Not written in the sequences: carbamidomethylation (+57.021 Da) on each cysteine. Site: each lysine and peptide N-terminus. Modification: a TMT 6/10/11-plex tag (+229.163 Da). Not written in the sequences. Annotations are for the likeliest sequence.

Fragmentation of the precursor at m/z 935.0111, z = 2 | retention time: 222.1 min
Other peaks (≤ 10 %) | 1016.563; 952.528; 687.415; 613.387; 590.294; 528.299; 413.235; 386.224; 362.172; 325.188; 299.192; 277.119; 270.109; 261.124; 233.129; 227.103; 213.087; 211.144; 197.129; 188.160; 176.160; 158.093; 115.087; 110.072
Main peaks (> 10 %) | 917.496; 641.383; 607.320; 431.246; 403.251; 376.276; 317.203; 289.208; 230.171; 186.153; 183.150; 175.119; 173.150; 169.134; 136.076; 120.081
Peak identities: 120.081 [Imm-F] | 136.076 [Imm-Y] | 158.093 [y1-NH3] | 169.134 [int(VP-CO)] | 175.119 [y1] | 183.150 [int(PL-CO)] | 197.129 [int(VP)] | 211.144 [int(PL)] | 230.171 [cleaved tag] | 233.129 [int(PY-CO)] | 261.124 [int(PY)] | 277.119 [int(FE)] | 289.208 [a1] | 317.203 [b1] | 325.188 [int(NPL)] | 362.172 [int(PYT)] | 403.251 [a2] | 413.235 [b2-H2O] | 431.246 [b2] | 528.299 [b3] | 590.294 [y5-NH3] | 607.320 [y5] | 613.387 [a4] | 641.383 [b4] | 917.496 [b6] | 952.528 [y8] | 1016.563 [b7]
Call: SNPLFEVFVPYTAR (very strong, 99%)
PTMs: only the fixed ones
Cleavages seen: 8 of 13
Source protein: Flavin-containing monooxygenase (EMIHUDRAFT_413815, R1CZQ0)
Residues: 481-494
Order not shown by the fragments: F5-E6, F8-V9, P10-A13

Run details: This sample is of Emiliania huxleyi origin. Digestion of the proteins employed trypsin. Instrument: Q Exactive HF (fragmentation by HCD).